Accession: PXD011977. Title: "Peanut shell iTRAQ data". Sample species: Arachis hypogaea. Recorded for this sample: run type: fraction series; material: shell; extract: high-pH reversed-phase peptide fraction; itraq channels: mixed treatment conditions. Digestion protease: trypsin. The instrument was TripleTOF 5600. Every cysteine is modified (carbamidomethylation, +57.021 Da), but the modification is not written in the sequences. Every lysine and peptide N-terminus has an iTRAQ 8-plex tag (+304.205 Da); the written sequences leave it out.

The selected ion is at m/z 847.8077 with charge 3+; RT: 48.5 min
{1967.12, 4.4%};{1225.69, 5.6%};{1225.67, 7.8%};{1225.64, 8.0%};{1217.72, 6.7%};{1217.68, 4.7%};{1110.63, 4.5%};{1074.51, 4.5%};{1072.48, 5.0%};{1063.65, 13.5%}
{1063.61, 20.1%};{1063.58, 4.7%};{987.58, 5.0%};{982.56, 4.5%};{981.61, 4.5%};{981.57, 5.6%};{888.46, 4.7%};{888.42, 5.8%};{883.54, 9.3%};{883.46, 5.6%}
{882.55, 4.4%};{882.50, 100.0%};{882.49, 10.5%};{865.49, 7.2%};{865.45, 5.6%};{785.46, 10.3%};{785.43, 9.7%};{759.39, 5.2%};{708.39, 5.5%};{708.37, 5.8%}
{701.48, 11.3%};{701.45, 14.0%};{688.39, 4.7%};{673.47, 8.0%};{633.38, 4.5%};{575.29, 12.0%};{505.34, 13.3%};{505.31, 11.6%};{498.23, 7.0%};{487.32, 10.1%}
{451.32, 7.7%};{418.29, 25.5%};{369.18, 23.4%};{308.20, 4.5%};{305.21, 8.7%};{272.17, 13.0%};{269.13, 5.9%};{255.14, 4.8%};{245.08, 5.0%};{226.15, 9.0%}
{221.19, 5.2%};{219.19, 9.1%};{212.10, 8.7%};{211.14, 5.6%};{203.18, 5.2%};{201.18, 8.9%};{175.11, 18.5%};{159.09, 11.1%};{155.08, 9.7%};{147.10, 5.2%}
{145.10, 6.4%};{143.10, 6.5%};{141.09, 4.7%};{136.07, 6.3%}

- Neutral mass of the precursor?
  That works out to 2540.401 Da: (m/z − 1.00728) × 3.

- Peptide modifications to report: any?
  None to report.

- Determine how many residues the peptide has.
  The peptide has 21 residues.

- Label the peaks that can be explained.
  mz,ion
269.13,internal-GGPG
418.29,b1
487.32,b2-H2O
505.34,b2
575.29,y4
688.39,y5
701.45,b4
708.37,internal-PPIWVD
759.39,y14-H2O++
785.43,y6
865.45,y7-NH3
882.49,y7
1063.61,b8
1217.68,b10
1225.64,y10
1967.12,b17

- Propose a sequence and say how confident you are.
  LSPVFTGGPGVDEVPPIWVDR (almost certain, 99%)

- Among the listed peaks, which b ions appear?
  b1, b2, b4, b8, b10 and b17.

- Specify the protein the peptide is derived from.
  Uncharacterized protein (Ahy_B08g094224, A0A444Y8H9), residues 966 to 986 (not unique: other genes encoding it, 1).

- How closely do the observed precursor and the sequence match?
  The calculated m/z is 847.7933, so the error is +16.9 ppm.